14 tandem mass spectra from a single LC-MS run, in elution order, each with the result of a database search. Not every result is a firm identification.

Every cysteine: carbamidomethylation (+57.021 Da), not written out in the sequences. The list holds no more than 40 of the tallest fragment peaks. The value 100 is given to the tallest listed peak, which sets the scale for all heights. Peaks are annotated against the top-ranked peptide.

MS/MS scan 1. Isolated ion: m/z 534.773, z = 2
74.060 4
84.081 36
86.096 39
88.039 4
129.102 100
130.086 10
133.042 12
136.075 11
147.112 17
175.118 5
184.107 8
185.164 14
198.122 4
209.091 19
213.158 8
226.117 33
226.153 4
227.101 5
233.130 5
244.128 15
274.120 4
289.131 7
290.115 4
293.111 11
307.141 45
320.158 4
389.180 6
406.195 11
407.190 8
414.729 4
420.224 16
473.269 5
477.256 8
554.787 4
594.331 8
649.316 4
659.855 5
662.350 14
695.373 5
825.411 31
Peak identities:
* 84.081 = imm(K-NH3)
* 86.096 = imm(L/I)
* 88.039 = a1+
* 129.102 = y1-H2O+
* 130.086 = y1-NH3+
* 133.042 = imm(C(cam))
* 136.075 = imm(Y)
* 147.112 = y1+
* 226.117 = b2-H2O+
* 227.101 = b2-NH3+
* 244.128 = b2+
* 274.120 = internal LC
* 289.131 = y2-H2O+
* 290.115 = y2-NH3+
* 293.111 = internal YE
* 307.141 = y2+
* 389.180 = b3-H2O+
* 406.195 = internal YEL
* 407.190 = b3+
* 420.224 = y3+
* 477.256 = y7++
* 649.316 = b5+
* 662.350 = y5+
* 825.411 = y6+
Call: DKYELLCK
Chance of being right: 99%
Next best: none in contention

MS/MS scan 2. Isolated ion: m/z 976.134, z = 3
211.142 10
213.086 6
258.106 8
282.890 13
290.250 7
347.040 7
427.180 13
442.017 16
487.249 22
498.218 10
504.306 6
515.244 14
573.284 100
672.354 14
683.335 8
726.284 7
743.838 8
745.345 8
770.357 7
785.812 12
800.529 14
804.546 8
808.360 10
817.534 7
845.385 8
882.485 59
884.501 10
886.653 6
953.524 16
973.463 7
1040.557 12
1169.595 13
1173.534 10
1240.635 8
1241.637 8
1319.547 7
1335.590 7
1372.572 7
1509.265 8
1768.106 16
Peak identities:
* 211.142 = internal PL
* 258.106 = internal EQ
* 427.180 = internal PEAE
* 487.249 = a4+
* 498.218 = b4-NH3+
* 515.244 = b4+
* 573.284 = y5+
* 672.354 = y6+
* 683.335 = b6+
* 743.838 = b14++
* 770.357 = b7+
* 808.360 = b15++
* 882.485 = y8+
* 953.524 = y9+
* 1040.557 = y10+
* 1169.595 = y11+
* 1173.534 = b11+
* 1240.635 = y12+
* 1241.637 = y12+ iso1
Call: KEEQPASTTSNGQQEAAESAPLVPEAEK
Chance of being right: 90%
Next best: none in contention

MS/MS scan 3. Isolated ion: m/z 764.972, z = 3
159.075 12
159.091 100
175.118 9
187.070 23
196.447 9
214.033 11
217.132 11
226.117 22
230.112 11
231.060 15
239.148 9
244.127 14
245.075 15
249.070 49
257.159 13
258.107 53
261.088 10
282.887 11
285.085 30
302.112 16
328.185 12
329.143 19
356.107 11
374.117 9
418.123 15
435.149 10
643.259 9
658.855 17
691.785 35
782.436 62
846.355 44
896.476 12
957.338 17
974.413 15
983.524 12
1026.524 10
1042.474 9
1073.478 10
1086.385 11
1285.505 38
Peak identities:
* 159.075 = a2+
* 159.091 = imm(W)
* 187.070 = b2+
* 230.112 = a3+
* 231.060 = y2-H2O+
* 249.070 = y2+
* 258.107 = b3+
* 329.143 = b4+
* 356.107 = internal EED-H2O
* 374.117 = internal EED
* 435.149 = y3+
* 1042.474 = b11+
Call: ADAASTQKPGDGEGAEEDEWDD
Chance of being right: 90%
Next best: none in contention

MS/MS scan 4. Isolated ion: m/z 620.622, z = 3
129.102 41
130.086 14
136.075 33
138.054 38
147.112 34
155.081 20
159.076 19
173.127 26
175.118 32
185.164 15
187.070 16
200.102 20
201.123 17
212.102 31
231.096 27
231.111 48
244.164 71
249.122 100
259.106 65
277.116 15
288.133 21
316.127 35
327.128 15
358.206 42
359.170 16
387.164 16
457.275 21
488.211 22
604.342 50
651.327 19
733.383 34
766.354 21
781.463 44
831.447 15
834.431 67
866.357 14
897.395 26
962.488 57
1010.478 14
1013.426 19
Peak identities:
* 136.075 = imm(Y)
* 155.081 = b2-CH4SO+
* 175.118 = y1+
* 212.102 = b3-CH4SO+
* 651.327 = y6+
* 766.354 = y7+
* 897.395 = y8+
* 1010.478 = y9+
Call: AM(+15.99)GPNYSIIMDNGPAHR
Chance of being right: 90%
Next best: none in contention

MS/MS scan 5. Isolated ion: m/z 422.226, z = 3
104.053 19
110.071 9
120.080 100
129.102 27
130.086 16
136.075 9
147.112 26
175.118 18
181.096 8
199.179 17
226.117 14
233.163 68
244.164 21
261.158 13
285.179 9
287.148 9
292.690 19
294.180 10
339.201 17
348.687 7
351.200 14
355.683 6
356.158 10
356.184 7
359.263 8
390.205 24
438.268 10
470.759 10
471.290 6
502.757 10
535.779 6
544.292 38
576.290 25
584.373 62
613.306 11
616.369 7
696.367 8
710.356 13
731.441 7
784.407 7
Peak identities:
* 104.053 = imm(M)
* 120.080 = imm(F)
* 175.118 = y1+
* 233.163 = a2+
* 261.158 = b2+
* 470.759 = y8-CH4SO++
* 502.757 = y8++
* 544.292 = y9-CH4SO++
* 576.290 = y9++
Call: LFRPMLNM(+15.99)AR
Chance of being right: 35%
Next best: LFRPM(+15.99)LNMAR 20%; none of these 45%

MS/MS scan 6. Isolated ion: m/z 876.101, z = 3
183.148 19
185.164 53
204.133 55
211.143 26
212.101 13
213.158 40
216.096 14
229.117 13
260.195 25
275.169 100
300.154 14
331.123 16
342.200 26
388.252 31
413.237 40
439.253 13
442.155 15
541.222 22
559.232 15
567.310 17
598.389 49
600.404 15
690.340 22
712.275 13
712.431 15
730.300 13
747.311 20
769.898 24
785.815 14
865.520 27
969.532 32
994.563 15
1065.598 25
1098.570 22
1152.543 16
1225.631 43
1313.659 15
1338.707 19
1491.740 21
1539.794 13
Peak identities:
* 183.148 = internal PL-CO
* 185.164 = internal LV-CO
* 204.133 = y2+
* 211.143 = internal PL
* 212.101 = internal NP
* 213.158 = internal LV
* 216.096 = internal QS
* 229.117 = internal VE
* 275.169 = y3+
* 331.123 = internal SEN
* 342.200 = internal LVE
* 388.252 = y4+
* 439.253 = internal PLVE
* 442.155 = b4-H2O+
* 541.222 = b5-H2O+
* 559.232 = b5+
* 567.310 = internal PLVEQ
* 598.389 = y6+
* 712.431 = y7+
* 747.311 = b7+
* 969.532 = y9+
* 1098.570 = y10+
* 1313.659 = y12+
Call: ESENVSTPLVEQSQEEQNPLIAGK
Chance of being right: 90%
Next best: none in contention

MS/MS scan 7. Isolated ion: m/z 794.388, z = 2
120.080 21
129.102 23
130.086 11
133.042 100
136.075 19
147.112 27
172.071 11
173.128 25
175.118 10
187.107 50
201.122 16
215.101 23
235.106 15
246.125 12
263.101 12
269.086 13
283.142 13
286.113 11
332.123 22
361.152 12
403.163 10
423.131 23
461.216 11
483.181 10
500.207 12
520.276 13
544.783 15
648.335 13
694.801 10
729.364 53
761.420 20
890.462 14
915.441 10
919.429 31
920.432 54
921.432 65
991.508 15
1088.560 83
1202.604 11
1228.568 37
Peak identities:
* 129.102 = y1-H2O+
* 130.086 = y1-NH3+
* 147.112 = y1+
* 187.107 = a2+
* 215.101 = b2+
* 286.113 = internal GNN
* 483.181 = b5-NH3+
* 500.207 = b5+
* 520.276 = y4+
* 544.783 = y9++
* 648.335 = y5+
* 761.420 = y6+
* 890.462 = y7+
* 991.508 = y8+
* 1088.560 = y9+
* 1202.604 = y10+
Call: DVGNNPTELQEMLK
Chance of being right: 99%
Next best: none in contention
Further peaks fit a co-eluting peptide: SLCPDTWPNWQGK [z=2] - b2+ 201.122, b3+ 361.152, y6+ 729.364, y7+ 915.441, y10+ 1228.568

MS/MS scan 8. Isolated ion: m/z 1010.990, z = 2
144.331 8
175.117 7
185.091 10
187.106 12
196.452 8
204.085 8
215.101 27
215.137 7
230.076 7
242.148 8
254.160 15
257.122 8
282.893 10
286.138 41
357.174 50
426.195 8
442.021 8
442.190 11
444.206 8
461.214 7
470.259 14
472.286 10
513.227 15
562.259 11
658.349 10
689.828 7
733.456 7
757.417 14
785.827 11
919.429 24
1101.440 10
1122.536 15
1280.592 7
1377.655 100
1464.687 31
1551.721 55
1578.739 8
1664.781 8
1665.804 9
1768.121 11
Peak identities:
* 175.117 = y1+
* 185.091 = internal SP
* 187.106 = a2+
* 215.101 = b2+
* 242.148 = internal VAA
* 286.138 = b3+
* 357.174 = b4+
* 470.259 = b5+
* 472.286 = y4+
* 658.349 = y6+
* 757.417 = y7+
* 1122.536 = y10+
* 1280.592 = y12+
* 1377.655 = y13+
* 1464.687 = y14+
* 1551.721 = y15+
Call: DVAALSSPSASYDVGESPLR
Chance of being right: 99%
Next best: none in contention

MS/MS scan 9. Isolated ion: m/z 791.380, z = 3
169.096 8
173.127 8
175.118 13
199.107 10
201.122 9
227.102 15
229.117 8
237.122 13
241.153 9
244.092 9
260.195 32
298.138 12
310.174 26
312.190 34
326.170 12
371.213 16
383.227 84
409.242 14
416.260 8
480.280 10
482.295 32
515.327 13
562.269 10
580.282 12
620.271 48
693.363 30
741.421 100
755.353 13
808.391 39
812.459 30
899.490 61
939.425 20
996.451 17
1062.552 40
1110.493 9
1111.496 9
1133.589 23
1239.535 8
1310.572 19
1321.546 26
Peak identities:
* 169.096 = internal AP
* 175.118 = y1+
* 199.107 = internal PE-CO
* 201.122 = internal ID-CO
* 227.102 = internal PE
* 229.117 = internal ID
* 244.092 = internal NE
* 298.138 = internal APE
* 326.170 = internal PEV
* 371.213 = y6++
* 416.260 = y3+
* 515.327 = y4+
* 562.269 = b6-H2O+
* 580.282 = b6+
* 620.271 = b12++
* 693.363 = b7+
* 741.421 = y6+
* 808.391 = b8+
* 812.459 = y7+
* 899.490 = y8+
* 939.425 = b9+
* 996.451 = b10+
* 1062.552 = y9+
* 1110.493 = b11+
* 1111.496 = b11+ iso1
* 1133.589 = y10+
* 1239.535 = b12+
* 1310.572 = b13+
Call: HGLNSAIDMGNEAYSAPEVLQR
Chance of being right: 99%
Next best: none in contention

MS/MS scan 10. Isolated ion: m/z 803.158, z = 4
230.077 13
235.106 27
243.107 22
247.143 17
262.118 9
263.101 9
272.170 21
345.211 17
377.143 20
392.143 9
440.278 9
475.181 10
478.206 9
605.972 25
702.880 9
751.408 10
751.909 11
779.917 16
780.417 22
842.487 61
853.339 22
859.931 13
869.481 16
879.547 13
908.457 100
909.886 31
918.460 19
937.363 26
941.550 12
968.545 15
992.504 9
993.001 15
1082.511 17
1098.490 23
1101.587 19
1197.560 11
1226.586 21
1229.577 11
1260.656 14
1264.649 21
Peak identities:
* 243.107 = internal AGN
* 440.278 = y8++
* 605.972 = y17+++
* 702.880 = y13++
* 751.408 = y14++
* 751.909 = y14++ iso1
* 779.917 = y15++
* 780.417 = y15++ iso1
* 859.931 = y16++
* 879.547 = y8+
* 908.457 = y17++
* 992.504 = y19++
* 993.001 = y19++ iso1
* 1226.586 = b12+
Call: NLHQSGFSLAGNPAPCGPPTPDDIPIRPAGR
Chance of being right: 90%
Next best: none in contention

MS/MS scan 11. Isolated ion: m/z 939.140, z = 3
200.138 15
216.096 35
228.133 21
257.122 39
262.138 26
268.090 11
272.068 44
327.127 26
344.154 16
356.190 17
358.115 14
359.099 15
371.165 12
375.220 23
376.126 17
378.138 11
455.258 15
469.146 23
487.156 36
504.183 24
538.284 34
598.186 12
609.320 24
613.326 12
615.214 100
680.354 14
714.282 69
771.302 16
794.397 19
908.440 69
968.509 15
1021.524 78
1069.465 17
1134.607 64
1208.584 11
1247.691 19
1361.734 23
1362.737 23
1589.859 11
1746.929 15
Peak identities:
* 200.138 = internal QV-CO
* 216.096 = internal SQ
* 228.133 = internal QV
* 257.122 = internal QQ
* 262.138 = y2+
* 272.068 = b2+
* 344.154 = internal SQQ
* 356.190 = internal QQV
* 358.115 = internal CSQ-H2O
* 359.099 = b3+
* 371.165 = internal NNAA
* 375.220 = y3+
* 376.126 = internal CSQ
* 455.258 = internal LINN
* 469.146 = b4-H2O+
* 487.156 = b4+
* 504.183 = internal CSQQ
* 538.284 = y4+
* 598.186 = b5-NH3+
* 609.320 = y5+
* 615.214 = b5+
* 680.354 = y6+
* 714.282 = b6+
* 771.302 = b7+
* 794.397 = y7+
* 908.440 = y8+
* 1021.524 = y9+
* 1069.465 = b10+
* 1134.607 = y10+
* 1247.691 = y11+
* 1361.734 = y12+
* 1362.737 = y12+ iso1
* 1746.929 = y17+
Call: (-17.03)-QCSQQVGAQVGTGGLNLLINNAAYLDK
Chance of being right: 99%
Next best: none in contention

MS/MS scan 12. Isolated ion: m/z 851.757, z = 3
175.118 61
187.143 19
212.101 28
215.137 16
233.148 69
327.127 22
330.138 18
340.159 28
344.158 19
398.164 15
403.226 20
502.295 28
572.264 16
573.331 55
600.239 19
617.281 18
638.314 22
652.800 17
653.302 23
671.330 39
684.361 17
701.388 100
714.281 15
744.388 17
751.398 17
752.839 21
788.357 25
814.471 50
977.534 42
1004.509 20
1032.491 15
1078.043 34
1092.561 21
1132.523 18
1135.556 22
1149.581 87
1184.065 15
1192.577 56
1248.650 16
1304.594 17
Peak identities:
* 215.137 = y2-H2O+
* 233.148 = y2+
* 330.138 = b3+
* 572.264 = b5+
* 671.330 = b6+
* 1032.491 = b9+
* 1132.523 = y10+
Call: NSQLEVPYTYLIPNQMENSVTI
Chance of being right: 90%
Next best: none in contention
Further peaks fit a co-eluting peptide: APNDFNLRDFNVGDYIQAVLDR [z=3] - y1+ 175.118, b4+ 398.164, y3+ 403.226, y4+ 502.295, y5+ 573.331, y6+ 701.388, y7+ 814.471, y8+ 977.534, y9+ 1092.561, y10+ 1149.581, y11+ 1248.650, b11+ 1304.594

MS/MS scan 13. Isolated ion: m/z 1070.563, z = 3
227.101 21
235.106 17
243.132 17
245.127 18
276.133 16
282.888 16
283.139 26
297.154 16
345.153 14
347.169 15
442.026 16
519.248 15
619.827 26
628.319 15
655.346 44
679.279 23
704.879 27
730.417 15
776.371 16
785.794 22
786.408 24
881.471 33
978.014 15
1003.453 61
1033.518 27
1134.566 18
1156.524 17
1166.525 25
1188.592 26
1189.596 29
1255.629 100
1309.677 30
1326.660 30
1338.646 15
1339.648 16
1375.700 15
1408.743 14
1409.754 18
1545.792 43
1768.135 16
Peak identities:
* 283.139 = internal APGG
* 297.154 = internal QAP
* 619.827 = b11++
* 628.319 = y11++
* 655.346 = b12++
* 704.879 = b13++
* 786.408 = b14++
* 881.471 = y7+
* 978.014 = b18++
* 1255.629 = y11+
* 1309.677 = b12+
* 1326.660 = y12+
* 1408.743 = b13+
* 1409.754 = b13+ iso1
Call: RLGWPLTEVGEAVYLAQAPGGYPFYLVDK
Chance of being right: 90%
Next best: none in contention

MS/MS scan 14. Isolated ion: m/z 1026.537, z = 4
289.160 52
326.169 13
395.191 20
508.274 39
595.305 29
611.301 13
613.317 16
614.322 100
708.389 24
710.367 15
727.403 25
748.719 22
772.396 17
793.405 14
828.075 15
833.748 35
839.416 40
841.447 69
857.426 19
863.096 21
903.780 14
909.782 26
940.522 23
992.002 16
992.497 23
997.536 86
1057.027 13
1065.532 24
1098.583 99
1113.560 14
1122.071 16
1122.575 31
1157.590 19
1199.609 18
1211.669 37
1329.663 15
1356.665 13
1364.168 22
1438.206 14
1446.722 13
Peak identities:
* 289.160 = y3+
* 326.169 = internal PID
* 614.322 = y6+
* 727.403 = y7+
* 839.416 = b24+++
* 841.447 = y8+
* 863.096 = b25+++
* 940.522 = y9+
* 992.002 = b19++
* 992.497 = b19++ iso1
* 997.536 = y10+
* 1057.027 = b20-NH3++
* 1065.532 = b20++
* 1098.583 = y11+
* 1113.560 = b21-NH3++
* 1122.071 = b21++
* 1122.575 = b21++ iso1
* 1157.590 = b22++
* 1211.669 = y12+
* 1329.663 = b26++
* 1364.168 = b27-H2O++
* 1438.206 = b28-NH3++
* 1446.722 = b28++
Call: QTHALGRPGEVEEVAHSIAFLASDAASFITGVNLPIDGGR
Chance of being right: 90%
Next best: none in contention

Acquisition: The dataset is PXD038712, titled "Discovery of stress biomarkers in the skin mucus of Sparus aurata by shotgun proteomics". Organism(s): Sparus aurata. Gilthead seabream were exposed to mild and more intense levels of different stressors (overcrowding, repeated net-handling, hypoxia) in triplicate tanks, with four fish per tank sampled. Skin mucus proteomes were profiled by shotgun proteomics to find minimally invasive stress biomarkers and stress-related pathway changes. Experimental condition: material: skin mucus; treatment: hypoxia. Digested with trypsin. Measured on Q Exactive.